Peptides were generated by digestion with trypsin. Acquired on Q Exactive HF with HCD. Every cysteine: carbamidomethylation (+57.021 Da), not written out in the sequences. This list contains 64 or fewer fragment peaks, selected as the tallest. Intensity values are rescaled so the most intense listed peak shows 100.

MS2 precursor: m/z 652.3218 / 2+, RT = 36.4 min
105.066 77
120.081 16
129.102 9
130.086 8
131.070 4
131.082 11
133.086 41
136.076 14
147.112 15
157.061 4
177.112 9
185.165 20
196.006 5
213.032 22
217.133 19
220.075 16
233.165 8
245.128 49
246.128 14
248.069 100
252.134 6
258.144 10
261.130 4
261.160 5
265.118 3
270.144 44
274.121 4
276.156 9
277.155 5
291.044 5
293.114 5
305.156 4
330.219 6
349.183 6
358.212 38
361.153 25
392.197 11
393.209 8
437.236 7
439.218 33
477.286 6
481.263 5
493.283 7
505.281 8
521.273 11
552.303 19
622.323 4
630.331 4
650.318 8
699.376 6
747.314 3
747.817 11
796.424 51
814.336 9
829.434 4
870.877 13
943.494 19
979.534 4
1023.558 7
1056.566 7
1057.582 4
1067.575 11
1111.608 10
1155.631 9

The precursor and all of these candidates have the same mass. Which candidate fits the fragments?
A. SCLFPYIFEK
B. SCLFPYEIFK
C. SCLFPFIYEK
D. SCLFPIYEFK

Chosen: C (SCLFPFIYEK). Looking at matched b and y ions, we get 8 for A, 7 for B, 10 for C and 7 for D.

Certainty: 0.99
Ions assigned:
147.112 y1 +K
276.156 y2 +E
439.218 y3 +Y
552.303 y4 +I
699.376 y5 +F
796.424 y6 +P
943.494 y7 +F
1056.566 y8 +L
248.069 b2 +SC
361.153 b3 +L
129.102 y1-H2O
130.086 y1-NH3
258.144 y2-H2O
220.075 a2
358.212 int(LFP)
392.197 int(FPF)
505.281 int(LFPF)
521.273 int(PFIY)
650.318 int(PFIYE)
120.081 immonium F
136.076 immonium Y